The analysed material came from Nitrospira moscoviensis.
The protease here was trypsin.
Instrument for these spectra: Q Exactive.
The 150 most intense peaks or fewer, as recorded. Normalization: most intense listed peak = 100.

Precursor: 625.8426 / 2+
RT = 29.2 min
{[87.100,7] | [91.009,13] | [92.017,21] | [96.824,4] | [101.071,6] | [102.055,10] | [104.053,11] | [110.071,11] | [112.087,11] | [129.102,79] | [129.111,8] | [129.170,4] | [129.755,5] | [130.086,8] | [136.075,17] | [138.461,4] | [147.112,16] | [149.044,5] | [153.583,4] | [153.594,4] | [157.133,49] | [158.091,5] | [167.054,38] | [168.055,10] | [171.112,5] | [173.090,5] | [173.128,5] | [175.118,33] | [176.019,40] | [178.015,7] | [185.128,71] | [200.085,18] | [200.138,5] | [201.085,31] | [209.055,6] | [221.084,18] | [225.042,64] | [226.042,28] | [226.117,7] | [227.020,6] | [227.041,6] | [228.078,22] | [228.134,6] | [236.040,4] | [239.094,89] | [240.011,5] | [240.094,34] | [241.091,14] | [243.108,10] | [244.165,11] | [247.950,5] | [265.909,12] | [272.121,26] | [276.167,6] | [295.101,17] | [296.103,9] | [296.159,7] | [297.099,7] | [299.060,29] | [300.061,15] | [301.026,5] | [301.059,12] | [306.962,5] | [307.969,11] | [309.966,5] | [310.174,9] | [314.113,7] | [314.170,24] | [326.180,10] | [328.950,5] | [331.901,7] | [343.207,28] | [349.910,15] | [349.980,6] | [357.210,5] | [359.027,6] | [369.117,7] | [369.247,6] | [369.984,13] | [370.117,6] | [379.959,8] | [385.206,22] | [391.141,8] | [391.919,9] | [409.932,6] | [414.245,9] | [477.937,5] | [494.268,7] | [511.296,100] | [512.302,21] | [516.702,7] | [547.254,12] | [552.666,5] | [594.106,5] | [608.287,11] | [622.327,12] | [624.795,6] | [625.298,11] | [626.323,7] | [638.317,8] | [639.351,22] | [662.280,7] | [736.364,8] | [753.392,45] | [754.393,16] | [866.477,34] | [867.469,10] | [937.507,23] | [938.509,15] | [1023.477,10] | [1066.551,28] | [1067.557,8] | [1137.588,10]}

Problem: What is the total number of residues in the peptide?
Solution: Residues: 12.

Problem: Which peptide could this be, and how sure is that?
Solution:
* IAEALNQPAPAR, probability 0.99

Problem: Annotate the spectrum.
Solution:
y1 175.118
y3 343.207
y4 414.245
y5 511.296
y6 639.351
y7 753.392
y8 866.477
y9 937.507
y10 1066.551
y11 1137.588
b2 185.128
b3 314.170
b4 385.206
y1-NH3 158.091
y3-NH3 326.180
y5-NH3 494.268
y6-NH3 622.327
y7-NH3 736.364
b3-H2O 296.159
a2 157.133
a4 357.210
internal-AEA 272.121
imm. Q 101.071
imm. E 102.055
imm. R-NH3 112.087
y5 13C 512.302
y7 13C 754.393
y9 13C 938.509
y10 13C 1067.557

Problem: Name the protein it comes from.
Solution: Probable replication restart protein PriA (priA, A0A0K2G6Q3), residues 166 to 177.

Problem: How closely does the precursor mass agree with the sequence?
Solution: Theoretical m/z 625.8462; mass error -5.8 ppm.

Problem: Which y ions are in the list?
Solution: y1, y3, y4, y5, y6, y7, y8, y9, y10 and y11.